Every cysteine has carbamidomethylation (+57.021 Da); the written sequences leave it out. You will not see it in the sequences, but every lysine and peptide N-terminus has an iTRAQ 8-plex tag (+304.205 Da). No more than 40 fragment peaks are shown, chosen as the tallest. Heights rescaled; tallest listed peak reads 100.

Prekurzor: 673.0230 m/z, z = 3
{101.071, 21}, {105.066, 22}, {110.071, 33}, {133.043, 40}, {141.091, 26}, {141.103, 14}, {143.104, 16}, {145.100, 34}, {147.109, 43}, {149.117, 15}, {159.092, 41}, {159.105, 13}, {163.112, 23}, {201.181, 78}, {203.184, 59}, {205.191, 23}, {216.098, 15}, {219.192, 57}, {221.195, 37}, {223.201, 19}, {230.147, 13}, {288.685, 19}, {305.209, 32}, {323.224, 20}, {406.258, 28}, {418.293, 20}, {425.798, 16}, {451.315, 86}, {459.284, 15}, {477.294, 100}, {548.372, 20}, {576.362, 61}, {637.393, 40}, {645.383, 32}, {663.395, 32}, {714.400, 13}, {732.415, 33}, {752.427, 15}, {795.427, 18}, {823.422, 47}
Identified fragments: 451.315 -> y1, 637.393 -> y2, 752.427 -> y3, 406.258 -> b1, 477.294 -> b2, 576.362 -> b3, 663.395 -> b4, 823.422 -> b5, 459.284 -> b2-H2O, 645.383 -> b4-H2O, 548.372 -> a3, 795.427 -> a5, 216.098 -> internal SQ, 101.071 -> imm Q, 133.043 -> imm C(cam), 159.092 -> imm W, 305.209 -> intact tag
Top candidate: TAVSCLSQNDWK
Chance of being right: 99%
Molecular formula: C73[13C]14H141N23[15N]2O27S
Calculated monoisotopic mass: 2016.0560 Da
Precursor error: -4.4 ppm
Intensity explained: 50%
Bonds covered: 8 of 11
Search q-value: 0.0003
Neutral mass: 2016.047 Da
Order not shown by the fragments: L6-N9

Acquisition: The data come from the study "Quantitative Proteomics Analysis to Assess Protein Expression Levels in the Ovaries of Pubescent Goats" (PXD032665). Sample: Capra hircus. Sample conditions: strain: Anhui white goat; material: ovary; itraq mix: prepubertal and pubertal ovaries. Cleavage enzyme: trypsin. Data acquired on Q Exactive HF.